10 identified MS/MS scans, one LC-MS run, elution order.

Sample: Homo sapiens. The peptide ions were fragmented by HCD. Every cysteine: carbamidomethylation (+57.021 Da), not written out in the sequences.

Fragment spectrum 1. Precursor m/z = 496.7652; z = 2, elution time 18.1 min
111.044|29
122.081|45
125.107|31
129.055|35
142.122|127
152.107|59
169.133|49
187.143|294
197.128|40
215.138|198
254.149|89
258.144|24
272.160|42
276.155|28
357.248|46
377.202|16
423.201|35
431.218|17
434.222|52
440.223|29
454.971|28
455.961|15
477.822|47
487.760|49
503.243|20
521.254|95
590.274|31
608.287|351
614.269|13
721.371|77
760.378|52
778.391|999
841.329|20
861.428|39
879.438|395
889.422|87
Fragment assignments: a2 = 187.143, b2-H2O = 197.128, b2 = 215.138, b3-H2O = 254.149, y2-H2O = 258.144, b3 = 272.160, y2 = 276.155, y3 = 377.202, y9-H2O(2+) = 431.218, y4 = 434.222, y9(2+) = 440.223, p-H2O(2+) = 487.760, y5-H2O = 503.243, y5 = 521.254, y6-H2O = 590.274, y6 = 608.287, y7 = 721.371, y8-H2O = 760.378, y8 = 778.391, y9-H2O = 861.428, y9 = 879.438
Candidates, best first:
- LTGLSSGTQ(+0.98)K | confident, 99%
Matched intensity: 82%

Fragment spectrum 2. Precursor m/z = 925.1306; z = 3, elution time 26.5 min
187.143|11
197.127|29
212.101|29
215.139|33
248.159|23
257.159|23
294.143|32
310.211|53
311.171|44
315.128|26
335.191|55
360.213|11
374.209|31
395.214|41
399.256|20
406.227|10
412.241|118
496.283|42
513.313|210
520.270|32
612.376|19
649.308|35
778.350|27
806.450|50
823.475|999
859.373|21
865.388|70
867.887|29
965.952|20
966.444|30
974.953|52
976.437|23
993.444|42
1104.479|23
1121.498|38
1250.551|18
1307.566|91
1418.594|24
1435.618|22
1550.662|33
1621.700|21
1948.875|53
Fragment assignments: y2 = 248.159, internal-ADQ = 315.128, y3 = 335.191, internal-ITIA = 399.256, y4 = 406.227, y5 = 520.270, y6 = 649.308, y7 = 778.350, y16-NH3(2+) = 859.373, y8 = 865.388, y16(2+) = 867.887, y18-H2O(2+) = 965.952, y18-NH3(2+) = 966.444, y18(2+) = 974.953, y9 = 993.444, y10-NH3 = 1104.479, y10 = 1121.498, y11 = 1250.551, y12 = 1307.566, y13-NH3 = 1418.594, y13 = 1435.618, y14 = 1550.662, y15 = 1621.700, y18 = 1948.875
Candidates, best first:
- (+43.01)-IDRLQRITIADQGEQQSEENASTK | confident, 99%
Matched intensity: 31%; Source protein: DNA-directed RNA polymerase II subunit GRINL1A (POLR2M, P0CAP2)

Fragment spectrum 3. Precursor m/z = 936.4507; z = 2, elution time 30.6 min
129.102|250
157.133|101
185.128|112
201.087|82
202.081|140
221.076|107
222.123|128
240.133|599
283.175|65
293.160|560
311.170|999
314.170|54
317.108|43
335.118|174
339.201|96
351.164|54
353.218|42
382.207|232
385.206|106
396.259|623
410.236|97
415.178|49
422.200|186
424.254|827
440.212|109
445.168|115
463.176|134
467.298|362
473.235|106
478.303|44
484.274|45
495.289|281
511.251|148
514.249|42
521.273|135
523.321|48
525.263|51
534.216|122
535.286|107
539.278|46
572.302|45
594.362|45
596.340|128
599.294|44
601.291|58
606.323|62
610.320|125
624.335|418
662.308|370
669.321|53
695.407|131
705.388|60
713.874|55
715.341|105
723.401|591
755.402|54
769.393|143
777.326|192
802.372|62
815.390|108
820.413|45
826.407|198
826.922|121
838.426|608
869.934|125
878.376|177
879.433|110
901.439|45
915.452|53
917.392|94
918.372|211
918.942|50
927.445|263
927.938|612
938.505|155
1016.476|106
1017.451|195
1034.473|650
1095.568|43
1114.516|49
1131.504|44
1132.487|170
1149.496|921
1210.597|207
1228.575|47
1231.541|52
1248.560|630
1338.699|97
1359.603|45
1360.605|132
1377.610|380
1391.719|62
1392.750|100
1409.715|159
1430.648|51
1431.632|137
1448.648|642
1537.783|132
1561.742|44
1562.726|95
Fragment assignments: internal-AI-CO = 157.133, internal-AI = 185.128, internal-AE = 201.087, internal-NS = 202.081, y2 = 221.076, b2-H2O = 222.123, b2 = 240.133, a3 = 283.175, b3-H2O = 293.160, b3 = 311.170, internal-IAE = 314.170, y3-H2O = 317.108, y3 = 335.118, internal-AIAE = 385.206, a4 = 396.259, internal-AEVD = 415.178, b4 = 424.254, y4-H2O = 445.168, y4 = 463.176, a5 = 467.298, b5 = 495.289, y5 = 534.216, b11-H2O(2+) = 539.278, a6 = 596.340, b6-H2O = 606.323, b6 = 624.335, y6 = 662.308, a7 = 695.407, b7-H2O = 705.388, b7 = 723.401, b15(2+) = 769.393, y7 = 777.326, b8-H2O = 820.413, b16(2+) = 826.407, b8 = 838.426, b17(2+) = 869.934, y8 = 878.376, y9-H2O = 917.392, y9-NH3 = 918.372, p-H2O(2+) = 927.445, p-NH3(2+) = 927.938, y10-NH3 = 1017.451, y10 = 1034.473, b11 = 1095.568, y11 = 1149.496, b12 = 1210.597, y12-NH3 = 1231.541, y12 = 1248.560, b13 = 1338.699, y13-H2O = 1359.603, y13 = 1377.610, b14-H2O = 1391.719, b14 = 1409.715, y14-H2O = 1430.648, y14-NH3 = 1431.632, y14 = 1448.648, b15 = 1537.783, y15 = 1561.742
Candidates, best first:
- (-17.03)-QKAIAEVDVGTDKAQNSD | confident, 99%
Matched intensity: 79%; Source protein: DNA-directed RNA polymerase II subunit GRINL1A (POLR2M, P0CAP2)

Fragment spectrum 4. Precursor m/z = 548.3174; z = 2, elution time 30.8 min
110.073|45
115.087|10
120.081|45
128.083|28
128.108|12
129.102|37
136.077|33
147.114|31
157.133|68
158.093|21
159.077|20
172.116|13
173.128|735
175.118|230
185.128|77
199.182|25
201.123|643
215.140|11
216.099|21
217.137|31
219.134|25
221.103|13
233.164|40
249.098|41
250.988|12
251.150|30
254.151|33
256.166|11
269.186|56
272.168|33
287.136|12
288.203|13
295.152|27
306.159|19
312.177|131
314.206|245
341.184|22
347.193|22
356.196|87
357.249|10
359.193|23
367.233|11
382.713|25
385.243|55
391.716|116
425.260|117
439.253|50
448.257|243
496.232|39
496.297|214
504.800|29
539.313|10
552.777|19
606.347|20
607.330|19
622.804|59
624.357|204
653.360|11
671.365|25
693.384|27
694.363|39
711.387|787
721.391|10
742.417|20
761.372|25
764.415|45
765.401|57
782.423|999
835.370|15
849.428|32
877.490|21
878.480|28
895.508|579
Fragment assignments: imm(H) = 110.073, internal-LA-CO = 157.133, y1-NH3 = 158.093, internal-AS = 159.077, a2 = 173.128, y1 = 175.118, internal-LA = 185.128, b2 = 201.123, internal-SQ = 216.099, internal-LH = 251.150, internal-ASQ = 287.136, y2-NH3 = 295.152, y2 = 312.177, b3 = 314.206, y6-H2O(2+) = 347.193, y6(2+) = 356.196, a4 = 357.249, b4-H2O = 367.233, y7-H2O(2+) = 382.713, b4 = 385.243, y7(2+) = 391.716, y3 = 425.260, y8-H2O(2+) = 439.253, y8(2+) = 448.257, y4 = 496.297, y9(2+) = 504.800, p-H2O(2+) = 539.313, y5-NH3 = 607.330, y5 = 624.357, b7-H2O = 653.360, b7 = 671.365, y6-NH3 = 694.363, y6 = 711.387, y7-H2O = 764.415, y7-NH3 = 765.401, y7 = 782.423, y8-H2O = 877.490, y8-NH3 = 878.480, y8 = 895.508
Candidates, best first:
- SLLASQALHR | confident, 99%
Matched intensity: 87%; Source protein: RNA polymerase II-associated protein 1 (RPAP1, Q9BWH6)

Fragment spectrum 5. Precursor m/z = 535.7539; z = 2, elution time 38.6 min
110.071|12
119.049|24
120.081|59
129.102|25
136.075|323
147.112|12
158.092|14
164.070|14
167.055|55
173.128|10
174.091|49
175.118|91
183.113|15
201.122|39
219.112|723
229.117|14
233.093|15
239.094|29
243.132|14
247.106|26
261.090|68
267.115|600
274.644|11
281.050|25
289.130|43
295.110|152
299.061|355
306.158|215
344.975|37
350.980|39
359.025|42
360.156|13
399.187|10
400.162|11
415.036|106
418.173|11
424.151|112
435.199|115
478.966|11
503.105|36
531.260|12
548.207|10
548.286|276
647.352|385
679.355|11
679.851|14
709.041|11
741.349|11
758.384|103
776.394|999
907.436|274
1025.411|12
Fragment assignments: imm(Y) = 136.075, y1-NH3 = 158.092, y1 = 175.118, internal-EV-CO = 201.122, internal-EV = 229.117, internal-ME-CO = 233.093, internal-LE = 243.132, internal-ME = 261.090, a2 = 267.115, y4(2+) = 274.644, y2-NH3 = 289.130, b2 = 295.110, y2 = 306.158, internal-MEV = 360.156, y3-NH3 = 418.173, b3 = 424.151, y3 = 435.199, y4-NH3 = 531.260, y4 = 548.286, y5 = 647.352, y6-H2O = 758.384, y6 = 776.394, y7 = 907.436
Candidates, best first:
- YMEVLEMR | confident, 99%
Matched intensity: 68%; Source protein: DNA-directed RNA polymerase II subunit GRINL1A (POLR2M, P0CAP2)

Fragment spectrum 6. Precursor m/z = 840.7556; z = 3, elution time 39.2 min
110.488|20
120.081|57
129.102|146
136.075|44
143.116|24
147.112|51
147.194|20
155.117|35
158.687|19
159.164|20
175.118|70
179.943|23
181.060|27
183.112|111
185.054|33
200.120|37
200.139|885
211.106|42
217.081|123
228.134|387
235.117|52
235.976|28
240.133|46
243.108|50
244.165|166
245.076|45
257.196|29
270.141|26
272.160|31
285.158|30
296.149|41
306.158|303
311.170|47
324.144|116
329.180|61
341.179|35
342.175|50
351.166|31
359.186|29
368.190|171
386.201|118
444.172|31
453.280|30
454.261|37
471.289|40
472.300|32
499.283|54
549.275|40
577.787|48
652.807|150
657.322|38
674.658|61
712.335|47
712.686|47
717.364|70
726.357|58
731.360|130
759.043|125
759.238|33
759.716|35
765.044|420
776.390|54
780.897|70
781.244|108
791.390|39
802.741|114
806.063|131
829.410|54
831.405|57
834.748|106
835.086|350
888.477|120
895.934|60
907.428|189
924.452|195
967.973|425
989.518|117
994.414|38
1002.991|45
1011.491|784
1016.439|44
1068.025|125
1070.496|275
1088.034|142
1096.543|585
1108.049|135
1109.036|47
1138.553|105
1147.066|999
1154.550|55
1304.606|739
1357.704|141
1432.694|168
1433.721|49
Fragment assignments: imm(Y) = 136.075, y1 = 175.118, a2 = 200.139, b2-NH3 = 211.106, b2 = 228.134, internal-PH = 235.117, internal-KK = 257.196, internal-LTG = 272.160, y2 = 306.158, b3-H2O = 311.170, b3 = 329.180, b4-H2O = 368.190, b4 = 386.201, a5 = 471.289, b5 = 499.283, y10(2+) = 652.807, b14-NH3(2+) = 717.364, y19(3+) = 731.360, y20(3+) = 765.044, y6 = 776.390, y12(2+) = 780.897, y21(3+) = 802.741, b9 = 831.405, p-H2O(3+) = 834.748, p-NH3(3+) = 835.086, y14(2+) = 895.934, y7 = 907.428, y15(2+) = 924.452, y16(2+) = 967.973, y17(2+) = 1011.491, y18(2+) = 1068.025, y8 = 1070.496, y19-NH3(2+) = 1088.034, y19(2+) = 1096.543, b20(2+) = 1108.049, y20-NH3(2+) = 1138.553, y20(2+) = 1147.066, y10 = 1304.606, y11 = 1432.694, b14-NH3 = 1433.721
Candidates, best first:
- NLTGLSSGTEKKPHYMEVLEMR | probable, 85%
- NLTGLSSGTQ(+0.98)KKPHYMEVLEMR | unlikely, 5%
Matched intensity: 74%

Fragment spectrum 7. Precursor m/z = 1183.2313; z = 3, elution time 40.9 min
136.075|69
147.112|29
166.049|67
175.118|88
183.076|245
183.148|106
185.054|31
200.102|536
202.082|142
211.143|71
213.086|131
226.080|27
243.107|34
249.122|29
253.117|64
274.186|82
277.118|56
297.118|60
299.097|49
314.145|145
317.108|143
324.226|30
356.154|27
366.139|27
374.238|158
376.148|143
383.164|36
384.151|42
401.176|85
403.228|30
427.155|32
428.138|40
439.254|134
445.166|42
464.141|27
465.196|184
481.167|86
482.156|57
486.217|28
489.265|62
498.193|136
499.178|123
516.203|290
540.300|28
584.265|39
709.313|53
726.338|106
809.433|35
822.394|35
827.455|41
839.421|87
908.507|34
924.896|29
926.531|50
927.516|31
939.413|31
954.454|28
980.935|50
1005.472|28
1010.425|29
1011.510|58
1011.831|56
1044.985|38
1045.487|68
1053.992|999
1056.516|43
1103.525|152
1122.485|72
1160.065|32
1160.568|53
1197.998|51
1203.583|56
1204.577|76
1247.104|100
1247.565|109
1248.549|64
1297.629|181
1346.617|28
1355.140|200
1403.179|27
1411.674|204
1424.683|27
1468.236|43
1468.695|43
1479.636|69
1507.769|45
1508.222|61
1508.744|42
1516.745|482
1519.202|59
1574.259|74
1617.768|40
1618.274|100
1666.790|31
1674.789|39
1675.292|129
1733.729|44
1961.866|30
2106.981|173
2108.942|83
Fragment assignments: b2-NH3 = 183.076, internal-PI-CO = 183.148, b2 = 200.102, internal-NS = 202.082, internal-PI = 211.143, internal-DP = 213.086, internal-QN = 243.107, b3-NH3 = 297.118, internal-NSD-H2O = 299.097, b3 = 314.145, internal-NSD = 317.108, internal-PIL = 324.226, b4-H2O = 383.164, b4-NH3 = 384.151, b4 = 401.176, internal-DPIL = 439.254, internal-QNSD = 445.166, b5-H2O = 498.193, b5-NH3 = 499.178, b5 = 516.203, internal-PILDT = 540.300, b7-NH3 = 709.313, b7 = 726.338, b8-NH3 = 822.394, b8 = 839.421, b9 = 954.454, y19(2+) = 1005.472, y20-H2O(2+) = 1044.985, y20-NH3(2+) = 1045.487, y20(2+) = 1053.992, y21(2+) = 1103.525, y22(2+) = 1160.065, y11-NH3 = 1160.568, y23(2+) = 1203.583, y24(2+) = 1247.104, y25(2+) = 1297.629, y26-NH3(2+) = 1346.617, y26(2+) = 1355.140, y27-NH3(2+) = 1403.179, y27(2+) = 1411.674, b14-NH3 = 1424.683, y28(2+) = 1468.236, y29-H2O(2+) = 1507.769, y29-NH3(2+) = 1508.222, y29(2+) = 1516.745, y30(2+) = 1574.259, y31(2+) = 1617.768, y31(2+) 13C = 1618.274, y32(2+) = 1674.789, y32(2+) 13C = 1675.292, y20 = 2106.981
Candidates, best first:
- AQNSDPILDTSSLVPGCSSVDNIKSSQTSQNQGL | probable, 90%
Matched intensity: 70%; Source protein: DNA-directed RNA polymerase II subunit GRINL1A (POLR2M, P0CAP2)

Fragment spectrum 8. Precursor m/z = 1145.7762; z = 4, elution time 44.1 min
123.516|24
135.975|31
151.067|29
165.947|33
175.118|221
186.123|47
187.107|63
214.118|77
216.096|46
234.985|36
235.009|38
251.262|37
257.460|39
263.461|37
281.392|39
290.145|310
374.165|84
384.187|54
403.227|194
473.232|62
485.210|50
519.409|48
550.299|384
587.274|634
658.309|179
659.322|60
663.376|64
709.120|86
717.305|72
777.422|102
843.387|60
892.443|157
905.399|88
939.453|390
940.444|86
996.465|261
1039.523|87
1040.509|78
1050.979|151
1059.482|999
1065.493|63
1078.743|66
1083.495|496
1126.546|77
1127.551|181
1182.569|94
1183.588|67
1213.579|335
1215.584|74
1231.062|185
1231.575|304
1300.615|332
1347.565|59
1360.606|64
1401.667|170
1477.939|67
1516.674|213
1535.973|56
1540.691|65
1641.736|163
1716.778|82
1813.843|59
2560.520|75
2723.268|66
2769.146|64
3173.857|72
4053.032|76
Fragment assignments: y1 = 175.118, internal-VS = 187.107, internal-SQ = 216.096, y2 = 290.145, internal-SSQA = 374.165, y3 = 403.227, y4 = 550.299, y5 = 663.376, y6 = 777.422, y7 = 892.443, y8 = 1039.523, y19-NH3(2+) = 1050.979, y19(2+) = 1059.482, y9 = 1126.546, y10 = 1213.579, y11 = 1300.615, y12 = 1401.667, y13 = 1516.674, y15 = 1716.778
Candidates, best first:
- (+43.01)-SSNRDRVPPSSEASEHHPRHRVSSQAEDTSSSFDNLFIDR | probable, 90%
Matched intensity: 44%; Source protein: DNA-directed RNA polymerase II subunit GRINL1A (POLR2M, P0CAP2)

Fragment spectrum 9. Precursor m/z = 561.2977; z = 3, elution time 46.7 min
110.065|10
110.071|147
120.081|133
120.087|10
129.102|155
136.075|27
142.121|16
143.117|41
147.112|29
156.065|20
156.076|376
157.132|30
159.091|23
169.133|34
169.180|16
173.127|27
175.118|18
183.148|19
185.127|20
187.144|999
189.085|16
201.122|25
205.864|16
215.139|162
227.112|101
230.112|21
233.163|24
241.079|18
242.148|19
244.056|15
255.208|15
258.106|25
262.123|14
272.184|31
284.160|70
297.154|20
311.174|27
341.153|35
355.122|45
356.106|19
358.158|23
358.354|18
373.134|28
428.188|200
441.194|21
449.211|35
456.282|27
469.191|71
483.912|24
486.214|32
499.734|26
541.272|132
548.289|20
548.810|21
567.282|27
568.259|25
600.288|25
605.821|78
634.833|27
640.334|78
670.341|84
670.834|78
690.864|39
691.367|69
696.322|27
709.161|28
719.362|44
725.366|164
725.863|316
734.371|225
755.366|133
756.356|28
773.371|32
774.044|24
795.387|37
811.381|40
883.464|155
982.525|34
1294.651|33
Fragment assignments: imm(H) = 110.071, y1 = 156.076, internal-LS-CO = 173.127, a2 = 187.144, internal-LS = 201.122, b2 = 215.139, y2 = 227.112, internal-QE-CO = 230.112, internal-LQ = 242.148, internal-QE = 258.106, y3 = 341.153, internal-QED-H2O = 355.122, internal-EDL = 358.158, internal-QED = 373.134, y4 = 428.188, internal-DLVK = 456.282, internal-LQED = 486.214, y5 = 541.272, y11(2+) = 605.821, y6 = 640.334, y12(2+) = 670.341, y13-H2O(2+) = 725.366, y13-NH3(2+) = 725.863, y13(2+) = 734.371, y7 = 755.366, y8 = 883.464, y9 = 982.525
Candidates, best first:
- TLQEDLVKDVLSNAH | confident, 99%
Matched intensity: 68%; Source protein: DNA-directed RNA polymerase II subunit RPB1 (POLR2A, P24928)

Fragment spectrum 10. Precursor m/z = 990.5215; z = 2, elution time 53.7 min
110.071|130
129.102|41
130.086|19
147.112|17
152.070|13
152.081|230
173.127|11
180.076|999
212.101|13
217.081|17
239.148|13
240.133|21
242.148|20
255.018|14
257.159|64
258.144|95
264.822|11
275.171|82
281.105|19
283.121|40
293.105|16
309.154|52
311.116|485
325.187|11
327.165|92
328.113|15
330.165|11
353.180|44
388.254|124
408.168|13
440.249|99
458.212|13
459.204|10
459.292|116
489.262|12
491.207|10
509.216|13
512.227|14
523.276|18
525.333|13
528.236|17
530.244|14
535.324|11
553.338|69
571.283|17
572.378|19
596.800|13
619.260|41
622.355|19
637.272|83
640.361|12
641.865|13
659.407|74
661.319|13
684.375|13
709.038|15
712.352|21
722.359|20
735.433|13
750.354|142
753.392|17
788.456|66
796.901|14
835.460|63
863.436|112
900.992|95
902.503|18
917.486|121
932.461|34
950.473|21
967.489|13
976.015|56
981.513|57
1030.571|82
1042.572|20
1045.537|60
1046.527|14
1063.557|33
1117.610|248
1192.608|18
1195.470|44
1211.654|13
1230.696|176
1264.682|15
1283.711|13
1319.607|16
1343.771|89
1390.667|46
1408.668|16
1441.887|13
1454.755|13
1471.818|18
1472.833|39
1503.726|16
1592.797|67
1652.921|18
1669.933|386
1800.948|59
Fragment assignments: imm(H) = 110.071, y1-H2O = 129.102, y1-NH3 = 130.086, y1 = 147.112, a1 = 152.081, b1 = 180.076, internal-ES = 217.081, internal-QL = 242.148, y2-H2O = 257.159, y2-NH3 = 258.144, y2 = 275.171, a2 = 283.121, b2-H2O = 293.105, internal-PTQ-H2O = 309.154, b2 = 311.116, internal-PTQ = 327.165, internal-SIE = 330.165, y3 = 388.254, b3 = 408.168, internal-PTQL = 440.249, internal-SIEE = 459.204, y4 = 459.292, b4-H2O = 491.207, b4 = 509.216, b9-H2O(2+) = 523.276, y5 = 572.378, b10(2+) = 596.800, b5-H2O = 619.260, b5 = 637.272, internal-PTQLLS = 640.361, y6 = 659.407, b11(2+) = 661.319, a6 = 722.359, b6 = 750.354, y7 = 788.456, b14(2+) = 796.901, y15(2+) = 835.460, b7 = 863.436, y16(2+) = 900.992, y8 = 917.486, b8-H2O = 932.461, b8 = 950.473, p-H2O(2+) = 981.513, y9 = 1030.571, b9-H2O = 1045.537, b9-NH3 = 1046.527, b9 = 1063.557, y10 = 1117.610, b10 = 1192.608, y11 = 1230.696, y12 = 1343.771, b12-H2O = 1390.667, b12 = 1408.668, y13 = 1471.818, b13-H2O = 1503.726, b14 = 1592.797, y15-NH3 = 1652.921, y15 = 1669.933, y16 = 1800.948
Candidates, best first:
- (+42.01)-HMPTQLLSIEESLALQK | confident, 99%
Matched intensity: 87%; Source protein: DNA-directed RNA polymerase II subunit GRINL1A (POLR2M, P0CAP2)